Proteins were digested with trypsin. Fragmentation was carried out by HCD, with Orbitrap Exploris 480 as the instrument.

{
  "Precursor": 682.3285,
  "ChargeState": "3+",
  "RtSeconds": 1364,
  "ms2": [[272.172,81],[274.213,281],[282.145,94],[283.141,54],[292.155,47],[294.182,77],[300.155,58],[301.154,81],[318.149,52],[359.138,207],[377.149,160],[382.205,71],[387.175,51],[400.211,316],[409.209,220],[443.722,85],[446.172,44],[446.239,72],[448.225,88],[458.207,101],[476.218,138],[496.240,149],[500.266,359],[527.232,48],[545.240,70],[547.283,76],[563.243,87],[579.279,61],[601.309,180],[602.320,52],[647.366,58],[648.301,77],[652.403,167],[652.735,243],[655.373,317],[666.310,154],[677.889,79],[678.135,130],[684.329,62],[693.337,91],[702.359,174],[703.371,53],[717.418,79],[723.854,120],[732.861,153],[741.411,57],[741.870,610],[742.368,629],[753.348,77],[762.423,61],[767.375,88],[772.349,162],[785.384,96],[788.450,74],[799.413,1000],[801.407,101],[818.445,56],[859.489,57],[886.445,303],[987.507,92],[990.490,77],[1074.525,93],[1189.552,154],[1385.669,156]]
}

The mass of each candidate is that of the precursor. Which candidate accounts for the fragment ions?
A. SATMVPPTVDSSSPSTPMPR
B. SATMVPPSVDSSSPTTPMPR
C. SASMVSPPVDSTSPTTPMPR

Which one? C, SASMVSPPVDSTSPTTPMPR. Count of matched b and y ions: 6 for A, 10 for B and 18 for C.

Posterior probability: 99%
Assigned peaks: 799.413 y7; 742.368 y14^2 isotope; 741.870 y14^2; 500.266 y4; 400.211 y7^2; 886.445 y8; 409.209 int(PPVD); 359.138 b4-H2O; 601.309 y5; 702.359 y6; 377.149 b4; 1385.669 y13; 1189.552 y11; 732.861 y14-H2O^2; 496.240 int(PPVDS); 476.218 b5; 458.207 b5-H2O; 785.384 y15^2; 282.145 int(SPP); 1074.525 y10; 987.507 y9; 693.337 y13^2; 448.225 a5; 563.243 b6; 443.722 y8^2; 272.172 y2; 294.182 int(PPV); 545.240 b6-H2O; 684.329 y13-H2O^2; 300.155 int(PTT); 318.149 int(SMV); 292.155 y5-H2O^2